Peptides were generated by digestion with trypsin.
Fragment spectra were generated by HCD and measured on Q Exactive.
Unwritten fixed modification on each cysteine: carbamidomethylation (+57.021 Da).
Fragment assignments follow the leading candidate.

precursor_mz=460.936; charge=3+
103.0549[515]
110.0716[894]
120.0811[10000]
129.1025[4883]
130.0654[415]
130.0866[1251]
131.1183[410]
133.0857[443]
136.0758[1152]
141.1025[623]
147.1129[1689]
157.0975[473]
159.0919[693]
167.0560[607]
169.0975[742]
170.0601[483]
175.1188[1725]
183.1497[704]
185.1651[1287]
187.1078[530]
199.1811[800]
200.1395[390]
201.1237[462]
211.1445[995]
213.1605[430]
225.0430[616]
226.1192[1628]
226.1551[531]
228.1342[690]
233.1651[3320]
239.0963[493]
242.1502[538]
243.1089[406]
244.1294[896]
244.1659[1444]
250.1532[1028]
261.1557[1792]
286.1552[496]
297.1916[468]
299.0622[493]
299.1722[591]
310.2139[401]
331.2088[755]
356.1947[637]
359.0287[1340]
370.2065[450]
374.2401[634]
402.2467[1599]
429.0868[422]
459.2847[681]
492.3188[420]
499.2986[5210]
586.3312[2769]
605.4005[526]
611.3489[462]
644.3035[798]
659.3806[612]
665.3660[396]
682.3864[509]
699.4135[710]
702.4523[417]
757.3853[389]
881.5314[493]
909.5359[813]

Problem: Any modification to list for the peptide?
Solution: None.

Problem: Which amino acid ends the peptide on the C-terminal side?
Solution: R (arginine).

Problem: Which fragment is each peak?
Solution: 175.1188 y1 +R | 331.2088 y3 +GV | 402.2467 y4 +A | 499.2986 y5 +P | 250.1532 y5++ | 586.3312 y6 +S | 699.4135 y7 +L | 242.1502 b2 +LQ | 356.1947 b3 +N | 611.3489 b6 +LAA | 682.3864 b7 +A | 665.3660 b7-NH3 | 226.1192 internal PAG | 228.1342 internal AGV | 299.1722 internal NLA | 370.2065 internal NLAA

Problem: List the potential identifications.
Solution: LQNLAAALSPAGVR - very strong

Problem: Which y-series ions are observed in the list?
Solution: y1, y3, y4, y5, y6 and y7.

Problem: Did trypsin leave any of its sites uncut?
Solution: Zero missed sites.

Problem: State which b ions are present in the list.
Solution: b2, b3, b6 and b7.